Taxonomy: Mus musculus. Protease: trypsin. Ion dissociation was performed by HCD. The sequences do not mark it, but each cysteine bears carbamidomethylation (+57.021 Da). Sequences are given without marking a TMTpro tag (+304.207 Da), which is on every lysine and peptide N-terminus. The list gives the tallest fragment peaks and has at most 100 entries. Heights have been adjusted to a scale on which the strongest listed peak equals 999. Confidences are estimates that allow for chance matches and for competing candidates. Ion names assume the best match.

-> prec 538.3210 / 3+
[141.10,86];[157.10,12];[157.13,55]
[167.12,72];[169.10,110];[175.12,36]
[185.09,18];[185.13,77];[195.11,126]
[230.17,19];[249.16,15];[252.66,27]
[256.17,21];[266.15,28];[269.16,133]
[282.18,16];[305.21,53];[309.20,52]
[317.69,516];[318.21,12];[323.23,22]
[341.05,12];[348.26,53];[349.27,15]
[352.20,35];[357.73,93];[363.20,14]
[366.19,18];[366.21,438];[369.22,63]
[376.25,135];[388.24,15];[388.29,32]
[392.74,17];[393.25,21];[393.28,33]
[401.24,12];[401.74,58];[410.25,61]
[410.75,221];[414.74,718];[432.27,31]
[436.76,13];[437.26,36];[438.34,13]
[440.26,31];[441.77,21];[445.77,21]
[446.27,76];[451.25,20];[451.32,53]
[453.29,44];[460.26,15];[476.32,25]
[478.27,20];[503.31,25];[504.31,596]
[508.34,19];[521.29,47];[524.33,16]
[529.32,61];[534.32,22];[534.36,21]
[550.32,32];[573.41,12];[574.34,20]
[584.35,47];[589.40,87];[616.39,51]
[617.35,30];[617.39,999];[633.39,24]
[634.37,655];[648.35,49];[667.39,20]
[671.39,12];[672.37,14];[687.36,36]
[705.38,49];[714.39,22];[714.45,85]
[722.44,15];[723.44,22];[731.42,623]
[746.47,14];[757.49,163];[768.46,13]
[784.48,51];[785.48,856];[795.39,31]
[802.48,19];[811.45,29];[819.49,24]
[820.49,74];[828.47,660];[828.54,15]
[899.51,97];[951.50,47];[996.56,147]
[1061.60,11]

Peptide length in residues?
It contains 13 residues.

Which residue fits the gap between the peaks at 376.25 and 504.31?
A gap of 128.06 fits glutamine (Q), residue mass 128.06.

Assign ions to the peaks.
ion	m/z
y1 +R	175.12
y3 +PP	369.22
y4 +A	440.26
y5^2 +P	269.16
y6 +P	634.37
y6^2	317.69
y7 +P	731.42
y7^2	366.21
y8 +P	828.47
y8^2	414.74
y9 +A	899.51
y10 +P	996.56
b1 +A	376.25
b2 +Q	504.31
b3 +L	617.39
b4 +P	714.45
b5 +A	785.48
y3-NH3	352.20
y6-NH3	617.35
y7-NH3	714.39
y8-NH3	811.45
b5-NH3	768.46
a1	348.26
a2	476.32
a3	589.40
a5	757.49
internal PA-CO	141.10
internal PP-CO	167.12
internal PA	169.10
internal PP	195.11
internal PAP	266.15
internal LPA	282.18
internal PAPP	363.20
internal PAPPP	460.26
intact tag	305.21

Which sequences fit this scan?
AQLPAPPPPAPPR - high

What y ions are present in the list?
y1, y3, y4, y5, y6, y7, y8, y9 and y10.

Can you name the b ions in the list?
b1, b2, b3, b4 and b5.

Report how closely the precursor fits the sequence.
Computed m/z 538.3213, giving -0.6 ppm error.

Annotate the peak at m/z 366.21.
The ion y7^2 accounts for m/z 366.21: the last 7 residues (PPPAPPR), charge 2+.